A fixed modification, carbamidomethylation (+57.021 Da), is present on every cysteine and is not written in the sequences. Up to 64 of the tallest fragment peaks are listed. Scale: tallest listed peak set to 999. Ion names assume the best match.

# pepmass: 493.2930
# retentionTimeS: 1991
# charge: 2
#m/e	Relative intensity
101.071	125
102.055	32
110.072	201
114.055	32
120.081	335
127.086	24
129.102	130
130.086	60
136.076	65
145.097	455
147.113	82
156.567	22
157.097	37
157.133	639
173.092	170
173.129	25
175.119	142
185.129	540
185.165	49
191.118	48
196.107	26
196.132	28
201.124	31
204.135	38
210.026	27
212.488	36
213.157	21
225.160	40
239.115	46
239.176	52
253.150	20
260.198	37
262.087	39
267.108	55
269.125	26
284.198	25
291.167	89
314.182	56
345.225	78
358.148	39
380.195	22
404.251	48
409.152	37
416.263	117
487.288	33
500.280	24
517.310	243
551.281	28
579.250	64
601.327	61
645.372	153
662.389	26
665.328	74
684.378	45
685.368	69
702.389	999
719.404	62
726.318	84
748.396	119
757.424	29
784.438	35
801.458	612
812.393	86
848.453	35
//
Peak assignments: 175.119 = y1+; 345.225 = y3+; 416.263 = y4+; 517.310 = y5+; 645.372 = y6+; 702.389 = y7+; 801.458 = y8+; 185.129 = b2+; 284.198 = b3+; 500.280 = y5-NH3+; 314.182 = y6-H2O++; 684.378 = y7-H2O+; 685.368 = y7-NH3+; 784.438 = y8-NH3+; 157.133 = a2+; 129.102 = int VG-CO; 145.097 = int TA-CO; 157.097 = int VG; 173.092 = int TA; 101.071 = imm(Q)
Candidate: ALVGQTAGIR 0.99
Formula: C42H76N14O13
Theoretical neutral mass: 984.5716 Da
Precursor error: -0.2 ppm
Intensity explained: 66%
Backbone bonds with an ion: 7 of 9
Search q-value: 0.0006

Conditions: The proteins had been digested by trypsin.